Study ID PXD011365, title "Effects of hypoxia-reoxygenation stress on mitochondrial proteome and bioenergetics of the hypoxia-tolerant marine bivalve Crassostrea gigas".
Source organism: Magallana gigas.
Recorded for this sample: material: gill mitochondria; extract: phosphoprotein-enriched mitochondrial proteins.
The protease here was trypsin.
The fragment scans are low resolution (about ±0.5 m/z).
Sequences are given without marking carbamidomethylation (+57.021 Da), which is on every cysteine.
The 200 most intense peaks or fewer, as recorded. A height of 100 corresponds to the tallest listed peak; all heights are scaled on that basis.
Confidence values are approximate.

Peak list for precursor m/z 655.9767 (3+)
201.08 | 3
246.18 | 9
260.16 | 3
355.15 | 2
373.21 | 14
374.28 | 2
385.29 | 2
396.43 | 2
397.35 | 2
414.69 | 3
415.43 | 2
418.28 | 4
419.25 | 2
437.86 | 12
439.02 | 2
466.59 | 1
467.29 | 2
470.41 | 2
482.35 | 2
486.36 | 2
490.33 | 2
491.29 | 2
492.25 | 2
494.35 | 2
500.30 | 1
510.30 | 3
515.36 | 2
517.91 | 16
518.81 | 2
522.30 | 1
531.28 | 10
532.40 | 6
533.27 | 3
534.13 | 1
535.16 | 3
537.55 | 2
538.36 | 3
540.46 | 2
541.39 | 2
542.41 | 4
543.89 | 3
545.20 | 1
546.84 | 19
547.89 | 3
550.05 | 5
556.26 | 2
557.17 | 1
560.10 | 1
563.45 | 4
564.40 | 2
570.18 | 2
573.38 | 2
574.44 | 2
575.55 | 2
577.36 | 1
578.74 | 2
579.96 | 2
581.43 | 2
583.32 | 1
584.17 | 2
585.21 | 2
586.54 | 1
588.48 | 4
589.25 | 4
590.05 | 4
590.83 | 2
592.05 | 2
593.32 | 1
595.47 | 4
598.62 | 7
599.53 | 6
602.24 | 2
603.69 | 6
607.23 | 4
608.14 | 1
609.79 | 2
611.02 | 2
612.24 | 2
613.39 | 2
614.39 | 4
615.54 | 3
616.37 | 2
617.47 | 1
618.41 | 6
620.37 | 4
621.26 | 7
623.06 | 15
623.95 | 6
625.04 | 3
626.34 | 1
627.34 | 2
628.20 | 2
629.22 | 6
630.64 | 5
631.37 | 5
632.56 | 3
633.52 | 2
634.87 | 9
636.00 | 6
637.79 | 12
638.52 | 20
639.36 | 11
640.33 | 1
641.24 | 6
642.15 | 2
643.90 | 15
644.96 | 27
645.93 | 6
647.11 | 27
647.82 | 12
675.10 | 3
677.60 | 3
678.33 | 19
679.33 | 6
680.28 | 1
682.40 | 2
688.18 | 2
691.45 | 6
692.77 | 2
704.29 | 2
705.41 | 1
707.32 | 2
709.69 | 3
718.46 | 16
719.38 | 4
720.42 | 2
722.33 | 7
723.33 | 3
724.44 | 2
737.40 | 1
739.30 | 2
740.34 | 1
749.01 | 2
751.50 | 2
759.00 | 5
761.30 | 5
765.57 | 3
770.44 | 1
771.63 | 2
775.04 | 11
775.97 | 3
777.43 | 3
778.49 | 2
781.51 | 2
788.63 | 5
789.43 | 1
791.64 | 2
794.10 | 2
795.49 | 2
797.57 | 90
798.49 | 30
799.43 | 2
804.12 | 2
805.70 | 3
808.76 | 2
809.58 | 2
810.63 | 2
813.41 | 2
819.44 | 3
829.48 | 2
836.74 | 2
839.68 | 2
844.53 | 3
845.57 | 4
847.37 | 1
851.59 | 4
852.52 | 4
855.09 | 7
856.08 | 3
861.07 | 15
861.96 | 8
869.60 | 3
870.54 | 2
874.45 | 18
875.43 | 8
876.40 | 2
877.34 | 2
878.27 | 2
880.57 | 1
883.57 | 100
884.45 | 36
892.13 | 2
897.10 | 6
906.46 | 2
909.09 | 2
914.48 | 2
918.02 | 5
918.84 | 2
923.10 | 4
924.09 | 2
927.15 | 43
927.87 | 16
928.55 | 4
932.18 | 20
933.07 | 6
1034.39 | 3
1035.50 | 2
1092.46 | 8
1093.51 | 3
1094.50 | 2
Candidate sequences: {"LSGDPDHPICPVM(ox)LGDAR": 0.99}
Modifications: oxidation on M13; Calculated mass: 1964.9084 Da; Error: -0.1 ppm; Explained intensity: 43%; Bond coverage: 12 of 17; Neutral mass: 1964.908 Da
Fragment assignments: 201.08 b2, 246.18 y2, 373.21 b4, 374.28 b4 M+1, 418.28 y4, 437.86 y8^2, 517.91 y9^2, 531.28 y5, 546.84 b10^2, 623.06 y11^2, 644.96 b12^2, 678.33 y6, 679.33 y6 M+1, 718.46 b13^2, 722.33 b7, 723.33 b7 M+1, 775.04 b14^2, 777.43 y7, 778.49 y7 M+1, 797.57 y14^2, 819.44 b8, 861.07 b16^2, 874.45 y8, 875.43 y8 M+1, 883.57 y16^2, 927.15 y17^2, 1034.39 y9, 1035.50 y9 M+1, 1092.46 b10, 1093.51 b10 M+1